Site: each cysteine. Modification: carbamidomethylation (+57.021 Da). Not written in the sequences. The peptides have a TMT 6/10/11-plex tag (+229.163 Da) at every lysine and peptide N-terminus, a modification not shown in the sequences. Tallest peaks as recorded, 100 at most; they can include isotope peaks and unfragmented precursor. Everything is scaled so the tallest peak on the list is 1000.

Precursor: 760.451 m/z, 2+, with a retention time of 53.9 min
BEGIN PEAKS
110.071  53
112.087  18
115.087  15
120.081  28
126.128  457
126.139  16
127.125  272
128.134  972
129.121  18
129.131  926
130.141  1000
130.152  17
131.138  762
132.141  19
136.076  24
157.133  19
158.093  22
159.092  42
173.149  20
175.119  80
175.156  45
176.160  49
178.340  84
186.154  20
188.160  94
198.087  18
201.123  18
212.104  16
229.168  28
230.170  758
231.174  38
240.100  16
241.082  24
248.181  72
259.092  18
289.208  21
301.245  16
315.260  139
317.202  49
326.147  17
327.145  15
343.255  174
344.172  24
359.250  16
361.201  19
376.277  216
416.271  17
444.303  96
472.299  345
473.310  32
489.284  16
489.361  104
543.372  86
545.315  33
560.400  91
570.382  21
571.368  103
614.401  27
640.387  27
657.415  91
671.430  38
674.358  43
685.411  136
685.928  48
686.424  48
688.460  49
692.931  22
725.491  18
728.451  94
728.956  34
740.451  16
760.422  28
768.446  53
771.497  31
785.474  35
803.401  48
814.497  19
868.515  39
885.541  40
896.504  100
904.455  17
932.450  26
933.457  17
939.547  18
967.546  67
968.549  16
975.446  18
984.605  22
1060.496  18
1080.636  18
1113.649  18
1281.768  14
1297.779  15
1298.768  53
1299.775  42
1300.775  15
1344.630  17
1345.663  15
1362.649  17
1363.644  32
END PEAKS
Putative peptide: LEVNM(ox)QALK
Certainty: 0.99
Next best: none in contention
Modifications: oxidation on M5
Chemical formula: C61[13C]8H120N14[15N]2O19S
Calculated mass: 1518.8845 Da
Bonds covered: 8 of 8
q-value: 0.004
Protein match: Myosin-11 (MYH11, P35749)
Protein positions: 1565-1573
Taxon: Homo sapiens
Order not shown by the fragments: none
Peak identities: reporter 126.128; reporter 127.125; reporter 128.134; reporter 129.131; reporter 130.141; reporter 131.138; reporter 13C 132.141; tag ion 230.170; tag ion 13C 231.174; a1 315.260; b1 343.255; y1-NH3 359.250; y1 376.277; a2 444.303; b2 472.299; y2 489.361; a3 543.372; y3 560.400; b3 571.368; a4 657.415; y4-NH3 671.430; b4 685.411; y4 688.460; precursor-CH4SO++ 728.451; precursor-CH4SO++ 13C 728.956; b5-CH4SO 768.446; y5-CH4SO 771.497; y6-CH4SO 885.541; b6-CH4SO 896.504; b7-CH4SO 967.546; b7-CH4SO 13C 968.549; y7-CH4SO 984.605; b8-CH4SO 1080.636; y8-CH4SO 1113.649

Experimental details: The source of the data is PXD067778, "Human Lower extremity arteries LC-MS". Origin (species): Homo sapiens. The study screens proteins in lower extremity arteries from patients with type 2 diabetes and from non-diabetic controls to find therapeutic targets for diabetic vascular complications. Three diabetic and three control artery samples, obtained at amputation, were labelled with a 6-plex TMT and measured together in repeated injections. The sample: material: lower extremity artery. Cleaved with trypsin. Acquisition: HCD on TripleTOF 5600.